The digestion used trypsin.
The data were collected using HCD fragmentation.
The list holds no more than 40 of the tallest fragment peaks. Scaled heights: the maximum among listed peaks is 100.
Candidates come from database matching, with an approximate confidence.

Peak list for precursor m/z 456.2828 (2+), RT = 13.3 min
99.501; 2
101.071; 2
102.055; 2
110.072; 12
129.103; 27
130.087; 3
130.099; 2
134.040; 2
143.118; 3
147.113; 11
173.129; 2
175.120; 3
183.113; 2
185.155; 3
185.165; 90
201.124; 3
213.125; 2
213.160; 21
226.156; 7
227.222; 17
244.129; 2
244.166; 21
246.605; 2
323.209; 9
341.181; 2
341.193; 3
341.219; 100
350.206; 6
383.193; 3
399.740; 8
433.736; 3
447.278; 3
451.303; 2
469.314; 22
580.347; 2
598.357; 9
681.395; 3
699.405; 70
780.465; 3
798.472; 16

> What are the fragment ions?
Imm-E 102.055, y1-H2O 129.103, y1-NH3 130.087, y1 147.113, internal VT-CO 173.129, internal VT-H2O 183.113, a2 185.165, internal VT 201.124, b2 213.160, y2-H2O 226.156, y2 244.166, y3-H2O 323.209, y3 341.219, y6^2 350.206, y7^2 399.740, precursor-H2O^2 447.278, y4-H2O 451.303, y4 469.314, y5-H2O 580.347, y5 598.357, y6-H2O 681.395, y6 699.405, y7-H2O 780.465, y7 798.472

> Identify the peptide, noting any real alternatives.
- IVTEKPPK, probability 0.99